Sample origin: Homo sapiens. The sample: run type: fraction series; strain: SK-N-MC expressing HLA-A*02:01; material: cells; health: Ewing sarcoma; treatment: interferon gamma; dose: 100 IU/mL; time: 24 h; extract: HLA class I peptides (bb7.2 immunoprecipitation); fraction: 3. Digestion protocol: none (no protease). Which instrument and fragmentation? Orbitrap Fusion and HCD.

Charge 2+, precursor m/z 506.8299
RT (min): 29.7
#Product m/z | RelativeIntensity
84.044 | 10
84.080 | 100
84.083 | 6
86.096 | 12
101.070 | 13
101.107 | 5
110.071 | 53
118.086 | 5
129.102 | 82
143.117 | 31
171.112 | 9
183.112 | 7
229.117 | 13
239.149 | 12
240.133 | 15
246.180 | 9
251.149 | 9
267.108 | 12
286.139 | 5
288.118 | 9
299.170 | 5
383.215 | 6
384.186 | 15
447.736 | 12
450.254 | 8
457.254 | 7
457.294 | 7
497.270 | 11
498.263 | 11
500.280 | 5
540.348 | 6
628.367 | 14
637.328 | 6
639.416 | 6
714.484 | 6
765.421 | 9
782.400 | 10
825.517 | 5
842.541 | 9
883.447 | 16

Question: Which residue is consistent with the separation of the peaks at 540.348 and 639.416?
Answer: The distance between the peaks is 99.068, which fits the residue mass of valine (V), 99.068.

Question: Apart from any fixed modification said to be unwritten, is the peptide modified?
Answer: No, nothing to report.

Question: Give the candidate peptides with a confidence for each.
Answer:
1) AVQKLVQKV: very high, 99%

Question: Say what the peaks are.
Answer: 84.044: Q-NH3 immonium, 84.080: K-NH3 immonium, 86.096: L/I immonium, 101.070: Q immonium, 101.107: K immonium, 118.086: y1, 143.117: a2, 171.112: b2, 246.180: y2, 299.170: b3, 540.348: b5, 639.416: b6, 714.484: y6, 825.517: y7-NH3, 842.541: y7
Looks chimeric with: KTGEVLHEV, 2+, precursor 506.28. Ions: 384.186: y3, 497.270: y4, 628.367: b6, 765.421: b7, 782.400: y7, 883.447: y8